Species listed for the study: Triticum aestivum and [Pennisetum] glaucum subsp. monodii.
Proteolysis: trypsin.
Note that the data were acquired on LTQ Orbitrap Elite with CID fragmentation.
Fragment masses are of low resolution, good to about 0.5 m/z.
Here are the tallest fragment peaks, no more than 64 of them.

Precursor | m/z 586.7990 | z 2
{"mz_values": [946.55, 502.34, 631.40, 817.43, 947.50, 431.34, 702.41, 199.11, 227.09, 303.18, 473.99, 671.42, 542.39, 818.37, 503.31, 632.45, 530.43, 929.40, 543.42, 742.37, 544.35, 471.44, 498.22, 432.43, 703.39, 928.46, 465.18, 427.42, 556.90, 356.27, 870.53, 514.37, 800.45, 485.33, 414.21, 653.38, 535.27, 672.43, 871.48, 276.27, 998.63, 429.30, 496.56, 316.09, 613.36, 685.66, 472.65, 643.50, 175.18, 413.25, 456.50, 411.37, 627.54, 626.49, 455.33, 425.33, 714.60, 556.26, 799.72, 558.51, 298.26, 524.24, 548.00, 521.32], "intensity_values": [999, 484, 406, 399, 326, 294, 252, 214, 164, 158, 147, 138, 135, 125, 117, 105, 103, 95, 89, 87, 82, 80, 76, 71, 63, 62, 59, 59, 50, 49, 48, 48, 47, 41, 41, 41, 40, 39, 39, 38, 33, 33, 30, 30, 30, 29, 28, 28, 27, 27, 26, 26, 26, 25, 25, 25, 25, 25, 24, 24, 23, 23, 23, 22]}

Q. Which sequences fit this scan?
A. LIEDAEAQQR (secure, 99%)

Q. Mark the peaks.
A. 175.18 is y1, 199.11 is a2, 303.18 is y2, 356.27 is b3, 413.25 is y3-H2O, 414.21 is y3-NH3, 431.34 is y3, 432.43 is y3 isotope, 471.44 is b4, 473.99 is y8++, 485.33 is y4-NH3, 502.34 is y4, 503.31 is y4 isotope, 514.37 is a5, 524.24 is b5-H2O, 530.43 is y9++, 542.39 is b5, 613.36 is y5-H2O, 631.40 is y5, 632.45 is y5 isotope, 653.38 is b6-H2O, 671.42 is b6, 672.43 is b6 isotope, 702.41 is y6, 703.39 is y6 isotope, 742.37 is b7, 800.45 is y7-NH3, 817.43 is y7, 818.37 is y7 isotope, 870.53 is b8, 928.46 is y8-H2O, 929.40 is y8-NH3, 946.55 is y8, 947.50 is y8 isotope, 998.63 is b9

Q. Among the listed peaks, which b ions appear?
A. b3, b4, b5, b6, b7, b8 and b9.

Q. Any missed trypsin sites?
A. No site was missed.